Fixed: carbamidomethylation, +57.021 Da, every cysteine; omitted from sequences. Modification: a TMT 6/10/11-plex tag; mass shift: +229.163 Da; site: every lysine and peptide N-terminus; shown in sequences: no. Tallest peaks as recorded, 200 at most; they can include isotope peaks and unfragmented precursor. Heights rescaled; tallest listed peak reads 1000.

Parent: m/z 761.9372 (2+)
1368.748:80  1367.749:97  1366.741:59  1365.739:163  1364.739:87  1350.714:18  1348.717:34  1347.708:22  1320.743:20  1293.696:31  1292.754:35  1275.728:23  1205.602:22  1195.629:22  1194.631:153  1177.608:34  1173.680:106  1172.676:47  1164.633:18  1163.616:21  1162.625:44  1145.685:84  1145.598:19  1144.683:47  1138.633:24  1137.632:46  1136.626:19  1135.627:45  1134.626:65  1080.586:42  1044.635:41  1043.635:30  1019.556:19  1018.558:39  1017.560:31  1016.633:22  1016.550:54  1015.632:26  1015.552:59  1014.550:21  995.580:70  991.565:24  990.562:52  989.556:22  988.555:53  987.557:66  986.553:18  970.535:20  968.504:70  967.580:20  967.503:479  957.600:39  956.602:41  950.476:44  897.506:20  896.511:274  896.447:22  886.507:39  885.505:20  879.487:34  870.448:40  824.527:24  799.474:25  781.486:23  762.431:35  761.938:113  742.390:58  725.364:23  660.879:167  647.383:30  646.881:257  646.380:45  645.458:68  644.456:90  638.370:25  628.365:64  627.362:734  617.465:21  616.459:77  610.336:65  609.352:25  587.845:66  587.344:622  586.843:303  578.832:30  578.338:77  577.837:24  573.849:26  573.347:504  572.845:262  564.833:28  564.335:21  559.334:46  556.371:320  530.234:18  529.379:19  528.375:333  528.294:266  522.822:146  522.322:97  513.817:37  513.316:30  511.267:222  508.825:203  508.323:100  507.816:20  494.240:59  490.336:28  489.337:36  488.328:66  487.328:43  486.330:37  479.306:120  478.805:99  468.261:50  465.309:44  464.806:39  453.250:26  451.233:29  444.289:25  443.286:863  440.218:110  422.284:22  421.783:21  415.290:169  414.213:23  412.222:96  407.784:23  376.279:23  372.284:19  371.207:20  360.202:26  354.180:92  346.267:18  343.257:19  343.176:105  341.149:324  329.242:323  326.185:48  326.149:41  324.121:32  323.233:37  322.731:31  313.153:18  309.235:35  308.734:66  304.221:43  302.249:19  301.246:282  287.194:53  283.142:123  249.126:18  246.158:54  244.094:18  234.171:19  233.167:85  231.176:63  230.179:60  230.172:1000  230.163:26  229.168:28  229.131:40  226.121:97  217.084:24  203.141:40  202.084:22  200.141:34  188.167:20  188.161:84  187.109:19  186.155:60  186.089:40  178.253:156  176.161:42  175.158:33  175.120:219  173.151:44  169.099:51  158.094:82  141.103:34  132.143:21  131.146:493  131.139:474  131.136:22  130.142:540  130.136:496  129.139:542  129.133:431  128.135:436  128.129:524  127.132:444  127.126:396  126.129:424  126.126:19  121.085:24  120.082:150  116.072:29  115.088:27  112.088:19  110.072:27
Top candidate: VNIPQDVPANAR (prob. 0.99)
Modifications: only the fixed ones; Elemental formula: C63[13C]4H112N19[15N]O20; Error: +8.7 ppm; Explained intensity: 62%; Bond coverage: 10 of 11; Protein match: Cell division protein (Dhaf_2994, B8FYU4); Location: 660-671; Species: Desulfitobacterium hafniense; Neutral mass: 1521.860 Da; Specificity: one end was not made by the enzyme; Stretches of unproven order: P8-A9
Fragment matches:
175.120,y1
246.158,y2
360.202,y3
528.294,y5
627.362,y6
742.390,y7
870.448,y8
967.503,y9
1080.586,y10
1194.631,y11
329.242,b1
443.286,b2
556.371,b3
781.486,b5
896.511,b6
995.580,b7
158.094,y1-NH3
229.131,y2-NH3
343.176,y3-NH3
414.213,y4-NH3
511.267,y5-NH3
610.336,y6-NH3
725.364,y7-NH3
950.476,y9-NH3
1177.608,y11-NH3
879.487,b6-NH3
301.246,a1
415.290,a2
528.375,a3
967.580,a7
761.938,precursor++
141.103,internal-PA-CO
169.099,internal-PA
186.089,internal-AN
226.121,internal-PQ
244.094,internal-QD
283.142,internal-PAN
341.149,internal-PQD
354.180,internal-PANA
440.218,internal-PQDV
453.250,internal-NIPQ
112.088,imm R-NH3
230.172,intact tag
126.126,reporter
126.129,reporter
127.126,reporter
127.132,reporter
128.129,reporter
128.135,reporter
129.133,reporter
129.139,reporter
130.136,reporter
130.142,reporter
131.136,reporter
131.139,reporter
131.146,reporter
132.143,reporter 13C
231.176,intact tag 13C
302.249,a1 13C
444.289,b2 13C
529.379,a3 13C
628.365,y6 13C
968.504,y9 13C
1195.629,y11 13C

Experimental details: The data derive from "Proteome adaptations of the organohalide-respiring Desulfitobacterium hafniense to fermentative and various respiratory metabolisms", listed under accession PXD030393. organism=Desulfitobacterium hafniense DCB-2. The sample: strain: DCB-2; material: cells; extract: OFF-Gel peptide fraction; fraction: 07. The peptides come from proteins digested with trypsin. Fragmentation: HCD; instrument: Orbitrap Fusion Lumos.